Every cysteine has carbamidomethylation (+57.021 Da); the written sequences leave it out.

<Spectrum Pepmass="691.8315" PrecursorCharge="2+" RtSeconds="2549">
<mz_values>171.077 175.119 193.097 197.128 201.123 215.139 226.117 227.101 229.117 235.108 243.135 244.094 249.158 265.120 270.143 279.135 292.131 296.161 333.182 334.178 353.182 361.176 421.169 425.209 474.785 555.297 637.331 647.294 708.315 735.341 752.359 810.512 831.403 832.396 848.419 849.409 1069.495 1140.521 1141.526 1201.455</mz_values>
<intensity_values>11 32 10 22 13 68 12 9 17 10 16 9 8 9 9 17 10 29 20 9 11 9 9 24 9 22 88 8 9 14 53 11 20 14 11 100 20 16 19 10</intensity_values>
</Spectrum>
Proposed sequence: EIAGYPN[+0.9840]GYLER (99%)
Mods: deamidation on N7 | Precursor error: -2.1 ppm | Intensity explained: 63% | Protein's organism: Madurella mycetomatis | Neutral mass: 1381.648 Da | Residues the ladder does not order: E1-I2, G4-Y5, G8-E11
Peak identities: 175.119 is y1, 215.139 is a2, 243.135 is b2, 292.131 is int. AGY, 296.161 is b3-H2O, 334.178 is int. GYL, 353.182 is b4-H2O, 425.209 is y7²⁺, 637.331 is y5, 752.359 is y6, 831.403 is y7-H2O, 849.409 is y7, 1069.495 is y9, 1140.521 is y10, 1141.526 is y10 13C

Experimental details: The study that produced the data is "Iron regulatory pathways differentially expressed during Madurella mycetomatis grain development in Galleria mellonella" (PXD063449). Biological source: Madurella mycetomatis. Conditions of this sample: strain: MM55; material: mycelia; treatment: iron limitation; time: 7 days; medium: iron-deplete yeast nitrogen base with glucose and glutamine, pH 6.5; extract: SDS lysate, FASP tryptic digest. Digestion enzyme: trypsin. Which instrument and fragmentation? Q Exactive and HCD.